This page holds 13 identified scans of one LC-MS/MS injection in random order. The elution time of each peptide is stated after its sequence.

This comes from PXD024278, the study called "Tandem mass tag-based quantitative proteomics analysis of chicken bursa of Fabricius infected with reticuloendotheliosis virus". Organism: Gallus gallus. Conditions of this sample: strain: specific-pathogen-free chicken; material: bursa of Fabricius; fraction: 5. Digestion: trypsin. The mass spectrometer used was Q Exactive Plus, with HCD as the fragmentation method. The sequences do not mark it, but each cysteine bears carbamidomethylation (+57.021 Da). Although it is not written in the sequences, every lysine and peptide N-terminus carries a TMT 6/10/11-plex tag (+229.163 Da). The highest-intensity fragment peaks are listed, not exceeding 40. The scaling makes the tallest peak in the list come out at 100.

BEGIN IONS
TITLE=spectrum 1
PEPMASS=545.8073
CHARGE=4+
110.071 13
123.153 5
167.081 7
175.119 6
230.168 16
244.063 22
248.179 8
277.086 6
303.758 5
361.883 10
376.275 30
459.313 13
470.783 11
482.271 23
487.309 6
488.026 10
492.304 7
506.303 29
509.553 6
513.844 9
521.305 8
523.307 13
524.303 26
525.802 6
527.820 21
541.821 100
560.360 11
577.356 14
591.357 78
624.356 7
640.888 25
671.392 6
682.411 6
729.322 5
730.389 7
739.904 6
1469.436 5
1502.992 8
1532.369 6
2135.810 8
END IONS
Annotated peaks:
110.071	immonium H
230.168	cleaved tag
277.086	internal M[Oxidation]E
376.275	y1
459.313	y2-CH4SO
470.783	b4++
506.303	b5++
523.307	y2
541.821	b6++
560.360	y3-CH4SO
591.357	b7++
624.356	y3
640.888	b8++
Peptide: KHESAAVVM[Oxidation]ETM[Oxidation]K [99%]
Retention time: 11.7 min

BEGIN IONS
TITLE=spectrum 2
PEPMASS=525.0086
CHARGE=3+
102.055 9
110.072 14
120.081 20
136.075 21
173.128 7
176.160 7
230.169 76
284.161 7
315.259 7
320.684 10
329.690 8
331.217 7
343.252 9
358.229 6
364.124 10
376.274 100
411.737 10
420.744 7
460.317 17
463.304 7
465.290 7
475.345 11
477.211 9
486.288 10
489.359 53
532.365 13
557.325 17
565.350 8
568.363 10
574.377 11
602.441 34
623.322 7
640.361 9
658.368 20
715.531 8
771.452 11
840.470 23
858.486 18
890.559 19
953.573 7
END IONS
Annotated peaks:
230.169	cleaved tag
358.229	b1
376.274	y1
486.288	b2
489.359	y2
557.325	b3
602.441	y3
640.361	b4-H2O
658.368	b4
715.531	y4
771.452	b5
840.470	b6-H2O
858.486	b6
953.573	b7-H2O
Peptide: QQATLSILLK [99%]
Retention time: 29.9 min

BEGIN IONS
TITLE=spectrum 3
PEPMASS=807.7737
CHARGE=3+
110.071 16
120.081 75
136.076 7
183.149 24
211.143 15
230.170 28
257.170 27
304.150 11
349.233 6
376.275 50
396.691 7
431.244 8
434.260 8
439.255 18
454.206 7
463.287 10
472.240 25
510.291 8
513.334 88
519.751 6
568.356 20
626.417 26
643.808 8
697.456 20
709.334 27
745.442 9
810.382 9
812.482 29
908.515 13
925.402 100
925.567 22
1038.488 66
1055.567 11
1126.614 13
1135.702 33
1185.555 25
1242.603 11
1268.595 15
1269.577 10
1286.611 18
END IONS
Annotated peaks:
110.071	immonium H
120.081	immonium F
136.076	immonium Y
183.149	internal PI-CO
211.143	internal PI
230.170	cleaved tag
257.170	y2++
349.233	y4++
376.275	y1
431.244	b2
439.255	internal PILD
463.287	y6++
510.291	internal PILDA
513.334	y2
568.356	y8++
626.417	y3
697.456	y4
709.334	b4
810.382	b5
812.482	y5
925.402	b6
925.567	y6
1038.488	b7
1135.702	y8
1185.555	b8
1268.595	b9-H2O
1269.577	b9-NH3
1286.611	b9
Peptide: SNYDTDLFTPILDAIHK [99%]
Retention time: 34.5 min

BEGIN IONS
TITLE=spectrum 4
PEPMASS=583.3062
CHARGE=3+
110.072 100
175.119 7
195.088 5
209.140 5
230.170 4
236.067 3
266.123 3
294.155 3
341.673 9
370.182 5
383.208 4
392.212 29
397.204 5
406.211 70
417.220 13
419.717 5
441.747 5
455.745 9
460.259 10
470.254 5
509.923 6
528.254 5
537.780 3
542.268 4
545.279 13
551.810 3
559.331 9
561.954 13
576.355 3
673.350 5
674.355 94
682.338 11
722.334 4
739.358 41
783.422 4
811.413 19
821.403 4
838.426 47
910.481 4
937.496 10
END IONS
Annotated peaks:
110.072	immonium H
175.119	y1
195.088	internal GH
230.170	cleaved tag
266.123	internal HQ
294.155	internal VGH
341.673	y6++
370.182	y7++
397.204	b5-H2O++
406.211	b5++
417.220	y4
419.717	y8++
455.745	b6++
460.259	b2
528.254	y5-NH3
537.780	y10++
545.279	y5
559.331	b3
674.355	b4
682.338	y6
722.334	y7-NH3
739.358	y7
783.422	a5
811.413	b5
821.403	y8-NH3
838.426	y8
910.481	b6
937.496	y9
Peptide: TEVDHVVGHQGQGR [99%]
Retention time: 8.9 min

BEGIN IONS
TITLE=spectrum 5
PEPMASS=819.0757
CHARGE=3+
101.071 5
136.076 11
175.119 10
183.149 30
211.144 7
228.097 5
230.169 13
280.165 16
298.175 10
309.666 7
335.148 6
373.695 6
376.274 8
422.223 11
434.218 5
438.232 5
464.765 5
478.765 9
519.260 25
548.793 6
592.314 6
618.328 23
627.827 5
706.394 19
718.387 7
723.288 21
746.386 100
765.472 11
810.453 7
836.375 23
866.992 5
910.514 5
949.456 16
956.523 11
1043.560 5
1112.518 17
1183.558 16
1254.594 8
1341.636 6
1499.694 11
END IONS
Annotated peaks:
101.071	immonium Q
136.076	immonium Y
175.119	y1
183.149	internal PI-CO
211.144	internal PI
230.169	cleaved tag
280.165	internal PIS-H2O
298.175	internal PIS
335.148	y2
434.218	y3
519.260	b3
618.328	b4
718.387	a5
723.288	y5
746.386	b5
836.375	y6
949.456	y7
956.523	b7
1043.560	b8
1112.518	y8
1183.558	y9
1254.594	y10
1341.636	y11
1499.694	y13
Peptide: SSDVQPISASAAYILCEVCR [99%]
Retention time: 32.1 min

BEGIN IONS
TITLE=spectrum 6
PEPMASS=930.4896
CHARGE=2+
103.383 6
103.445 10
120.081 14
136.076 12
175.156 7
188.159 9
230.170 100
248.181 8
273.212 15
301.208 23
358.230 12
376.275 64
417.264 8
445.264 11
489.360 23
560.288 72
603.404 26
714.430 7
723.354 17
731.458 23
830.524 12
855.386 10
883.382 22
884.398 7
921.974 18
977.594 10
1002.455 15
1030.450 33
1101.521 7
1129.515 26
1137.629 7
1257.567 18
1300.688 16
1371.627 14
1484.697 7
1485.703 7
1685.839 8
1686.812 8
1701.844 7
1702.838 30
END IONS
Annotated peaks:
120.081	immonium F
136.076	immonium Y
230.170	cleaved tag
273.212	a1
301.208	b1
358.230	b2
376.275	y1
417.264	a3
445.264	b3
489.360	y2
560.288	b4
603.404	y3
714.430	y4-NH3
723.354	b5
731.458	y4
830.524	y5
855.386	a6
883.382	b6
921.974	prec-NH3++
977.594	y6
1002.455	a7
1030.450	b7
1101.521	a8
1129.515	b8
1137.629	y7
1257.567	b9
1300.688	y8
1371.627	b10
1484.697	b11
1485.703	y10-NH3
Peptide: AGSDYCFVQNIK [99%]
Retention time: 24.8 min

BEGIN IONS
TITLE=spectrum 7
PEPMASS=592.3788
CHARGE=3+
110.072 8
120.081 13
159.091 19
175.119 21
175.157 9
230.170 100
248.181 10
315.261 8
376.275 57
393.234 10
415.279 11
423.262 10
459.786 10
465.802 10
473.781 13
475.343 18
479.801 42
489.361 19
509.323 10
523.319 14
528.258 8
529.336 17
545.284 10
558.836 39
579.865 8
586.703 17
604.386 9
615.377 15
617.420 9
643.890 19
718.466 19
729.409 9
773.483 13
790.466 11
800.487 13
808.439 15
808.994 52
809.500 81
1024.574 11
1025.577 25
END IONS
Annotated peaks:
230.170	cleaved tag
315.261	a1
376.275	y1
415.279	b3++
479.801	b4++
489.361	y2
529.336	b5++
579.865	b6++
586.703	prec-NH3+++
617.420	y3
643.890	b7++
718.466	y4
Peptide: LKEEVTQLK [99%]
Retention time: 21.8 min

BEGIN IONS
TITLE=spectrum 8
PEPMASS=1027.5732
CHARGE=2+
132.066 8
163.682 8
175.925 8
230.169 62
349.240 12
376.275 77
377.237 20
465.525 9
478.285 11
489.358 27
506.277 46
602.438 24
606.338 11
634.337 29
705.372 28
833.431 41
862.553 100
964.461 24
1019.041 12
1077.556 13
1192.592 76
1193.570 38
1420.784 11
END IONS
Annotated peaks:
230.169	cleaved tag
349.240	a1
376.275	y1
377.237	b1
478.285	a2
489.358	y2
506.277	b2
602.438	y3
606.338	a3
634.337	b3
705.372	b4
833.431	b5
862.553	y5
964.461	b6
1019.041	prec-NH3++
1077.556	b7
1192.592	b8
1420.784	y10
Peptide: FEQAQMLDPYLIK [99%]
Retention time: 32.4 min

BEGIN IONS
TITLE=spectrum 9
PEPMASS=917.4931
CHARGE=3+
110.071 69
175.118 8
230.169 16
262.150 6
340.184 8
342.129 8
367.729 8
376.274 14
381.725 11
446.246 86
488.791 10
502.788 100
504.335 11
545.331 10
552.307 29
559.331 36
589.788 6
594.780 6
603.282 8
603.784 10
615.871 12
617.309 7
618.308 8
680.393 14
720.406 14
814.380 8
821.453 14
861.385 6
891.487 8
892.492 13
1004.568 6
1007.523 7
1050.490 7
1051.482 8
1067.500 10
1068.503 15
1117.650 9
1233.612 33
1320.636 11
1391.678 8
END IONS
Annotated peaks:
110.071	immonium H
230.169	cleaved tag
340.184	internal PLE
342.129	internal PED
376.274	y1
381.725	b5++
446.246	b6++
502.788	b7++
504.335	y2
552.307	b3
559.331	b8++
615.871	b9++
617.309	y9++
680.393	b10++
720.406	y4
821.453	y5
891.487	b6
892.492	y6
1004.568	b7
1007.523	y7
1117.650	b8
1233.612	y9
1320.636	y10
1391.678	y11
Peptide: QGHPLELLLEASPEDATSEQK [99%]
Retention time: 27.9 min

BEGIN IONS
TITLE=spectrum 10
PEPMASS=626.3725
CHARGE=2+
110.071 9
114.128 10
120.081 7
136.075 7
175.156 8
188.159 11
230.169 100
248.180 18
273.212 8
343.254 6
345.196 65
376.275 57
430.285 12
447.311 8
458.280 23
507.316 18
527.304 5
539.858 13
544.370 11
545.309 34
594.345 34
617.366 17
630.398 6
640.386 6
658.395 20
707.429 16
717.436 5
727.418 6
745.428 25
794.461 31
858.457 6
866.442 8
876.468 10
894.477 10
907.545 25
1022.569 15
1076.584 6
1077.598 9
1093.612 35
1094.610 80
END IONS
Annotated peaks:
230.169	cleaved tag
345.196	b1
376.275	y1
430.285	a2
458.280	b2
507.316	y2
527.304	b3-H2O
545.309	b3
594.345	y3
617.366	prec-H2O++
630.398	a4
640.386	b4-H2O
658.395	b4
707.429	y4
717.436	a5
727.418	b5-H2O
745.428	b5
794.461	y5
858.457	b6-H2O
876.468	b6
907.545	y6
Peptide: DLSLSMK [99%]
Retention time: 23.9 min

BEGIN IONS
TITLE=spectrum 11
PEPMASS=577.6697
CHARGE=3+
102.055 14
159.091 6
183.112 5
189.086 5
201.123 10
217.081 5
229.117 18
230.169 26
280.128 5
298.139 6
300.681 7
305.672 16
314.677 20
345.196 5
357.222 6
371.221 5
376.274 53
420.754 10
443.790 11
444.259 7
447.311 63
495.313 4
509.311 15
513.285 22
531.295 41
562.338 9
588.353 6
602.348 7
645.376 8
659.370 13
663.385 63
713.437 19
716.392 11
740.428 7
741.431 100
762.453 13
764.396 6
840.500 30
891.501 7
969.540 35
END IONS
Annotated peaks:
102.055	immonium E
189.086	internal SE-CO
201.123	internal VE-CO
217.081	internal SE
229.117	internal VE
230.169	cleaved tag
345.196	b1
376.274	y1
444.259	b2
447.311	y2
513.285	b3-H2O
531.295	b3
645.376	y4-H2O
663.385	y4
713.437	a5
741.431	b5
762.453	y5
840.500	b6
891.501	y6
969.540	b7
Peptide: DVSPIVEVSEAK [99%]
Retention time: 25.9 min

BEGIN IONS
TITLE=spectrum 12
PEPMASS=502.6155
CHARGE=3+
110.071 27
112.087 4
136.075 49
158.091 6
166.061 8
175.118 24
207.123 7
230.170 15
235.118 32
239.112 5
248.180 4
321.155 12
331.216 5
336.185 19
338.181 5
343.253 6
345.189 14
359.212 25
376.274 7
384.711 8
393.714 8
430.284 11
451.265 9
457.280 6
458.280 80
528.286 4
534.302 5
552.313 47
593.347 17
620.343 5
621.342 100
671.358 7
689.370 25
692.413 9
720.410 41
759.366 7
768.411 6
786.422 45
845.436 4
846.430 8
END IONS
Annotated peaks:
110.071	immonium H
112.087	immonium R-NH3
136.075	immonium Y
158.091	y1-NH3
175.118	y1
207.123	internal PH-CO
230.170	cleaved tag
235.118	internal PH
239.112	internal HT
321.155	y2-NH3
331.216	a1
336.185	y5-H2O++
338.181	y2
345.189	y5++
359.212	b1
384.711	y6-H2O++
393.714	y6++
430.284	a2
451.265	y3
458.280	b2
528.286	b7++
534.302	y4-H2O
552.313	y4
593.347	a3
621.342	b3
671.358	y5-H2O
689.370	y5
692.413	a4
720.410	b4
768.411	y6-H2O
786.422	y6
Peptide: EVYVPHTIYR [99%]
Retention time: 18.7 min

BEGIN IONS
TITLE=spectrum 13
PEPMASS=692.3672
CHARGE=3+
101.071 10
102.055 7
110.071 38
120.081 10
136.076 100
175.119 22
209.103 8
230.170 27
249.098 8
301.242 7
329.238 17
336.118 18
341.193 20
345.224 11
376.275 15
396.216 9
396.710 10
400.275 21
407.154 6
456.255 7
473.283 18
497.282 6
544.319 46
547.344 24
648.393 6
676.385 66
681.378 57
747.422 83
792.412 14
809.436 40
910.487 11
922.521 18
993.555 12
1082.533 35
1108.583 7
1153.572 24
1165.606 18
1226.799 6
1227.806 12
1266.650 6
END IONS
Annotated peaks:
101.071	immonium Q
102.055	immonium E
110.071	immonium H
120.081	immonium F
136.076	immonium Y
175.119	y1
209.103	internal HA
230.170	cleaved tag
301.242	a1
329.238	b1
336.118	internal YGD
341.193	y6++
345.224	y3
396.710	y7-NH3++
400.275	b2
407.154	internal AYGD
456.255	y4-NH3
473.283	y4
497.282	y9++
544.319	y5
547.344	b3
648.393	a4
676.385	b4
681.378	y6
747.422	b5
792.412	y7-NH3
809.436	y7
910.487	b6
922.521	y8
993.555	y9
1082.533	b8
1108.583	y10
1153.572	b9
1165.606	y11
1266.650	b10
Peptide: VAFEAYGDALQHAQGLR [99%]
Retention time: 26.4 min